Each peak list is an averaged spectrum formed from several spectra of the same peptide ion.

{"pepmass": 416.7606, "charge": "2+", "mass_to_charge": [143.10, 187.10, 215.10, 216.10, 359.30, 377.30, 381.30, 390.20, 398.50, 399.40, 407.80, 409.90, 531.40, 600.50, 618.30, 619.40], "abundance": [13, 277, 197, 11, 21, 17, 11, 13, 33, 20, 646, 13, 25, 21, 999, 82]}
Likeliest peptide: TLSSLLAK
Posterior probability: 90%
Also possible: nothing close
Formula: C37H69N9O12; Bonds covered: 2 of 7; Organism: Schizosaccharomyces pombe; Residues the ladder does not order: T1-L2, S4-K8
Explained peaks: 531.40 y5; 618.30 y6 +S; 215.10 b2 +TL; 600.50 y6-H2O; 187.10 a2; 407.80 precursor-H2O 2+; 619.40 y6 M+1

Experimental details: Material from Schizosaccharomyces pombe was analysed. Fragment ions were generated by CID. Fragment m/z values are accurate only to about 0.5.